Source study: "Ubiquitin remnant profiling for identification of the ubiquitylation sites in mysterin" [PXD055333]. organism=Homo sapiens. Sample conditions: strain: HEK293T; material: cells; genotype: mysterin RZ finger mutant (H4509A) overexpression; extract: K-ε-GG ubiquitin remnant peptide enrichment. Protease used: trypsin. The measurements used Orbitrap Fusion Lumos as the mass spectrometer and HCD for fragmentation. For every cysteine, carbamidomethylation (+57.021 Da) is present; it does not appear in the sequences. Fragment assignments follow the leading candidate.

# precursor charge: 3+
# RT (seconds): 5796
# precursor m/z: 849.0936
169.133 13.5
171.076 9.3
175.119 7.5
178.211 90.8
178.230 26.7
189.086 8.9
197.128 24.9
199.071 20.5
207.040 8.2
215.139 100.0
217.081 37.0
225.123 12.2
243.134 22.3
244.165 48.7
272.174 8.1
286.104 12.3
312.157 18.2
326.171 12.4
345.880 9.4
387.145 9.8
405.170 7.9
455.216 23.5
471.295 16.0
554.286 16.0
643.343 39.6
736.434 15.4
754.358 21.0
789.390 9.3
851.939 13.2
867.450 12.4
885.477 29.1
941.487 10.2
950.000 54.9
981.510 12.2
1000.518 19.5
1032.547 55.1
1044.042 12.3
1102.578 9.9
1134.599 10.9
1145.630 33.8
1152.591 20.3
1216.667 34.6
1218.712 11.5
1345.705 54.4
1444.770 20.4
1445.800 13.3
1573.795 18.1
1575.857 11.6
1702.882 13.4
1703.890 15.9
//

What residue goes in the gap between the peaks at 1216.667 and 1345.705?
The spacing comes out at 129.038. That corresponds to glutamate (E), residue mass 129.043.

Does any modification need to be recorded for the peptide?
Yes. What should be reported: a diglycine remnant of ubiquitin on K16.

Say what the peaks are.
y2 +PK 244.165; y4 +NL 471.295; y6 +GD 643.343; y7 +K(+114.04) 885.477; y8 +F 1032.547; y9 +L 1145.630; y10 +A 1216.667; y11 +E 1345.705; y12 +V 1444.770; y13 +E 1573.795; y14 +E 1702.882; y14^2 851.939; y16^2 +PV 950.000; y17^2 +T 1000.518; y18^2 +S 1044.042; b2 +EI 243.134; y16-NH3^2 941.487; b2-H2O 225.123; b3-H2O 312.157; a2 215.139; internal PV-CO 169.133; internal ST-H2O 171.076; internal ST 189.086; internal PV 197.128; internal SE-H2O 199.071; internal SE 217.081; internal PVE 326.171; internal PVEE 455.216; internal PVEEV 554.286; y14 isotope 1703.890

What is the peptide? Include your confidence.
* EISESTPVEEVEALFK(+114.04)GDNLPK | 99%

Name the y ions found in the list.
y2, y4, y6, y7, y8, y9, y10, y11, y12, y13, y14, y16, y17 and y18.

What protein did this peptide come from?
La-related protein 4B (LARP4B, Q92615), residues 242 to 263.

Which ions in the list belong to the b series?
b2.

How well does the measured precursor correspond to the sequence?
Calc. m/z 849.0938, error -0.2 ppm.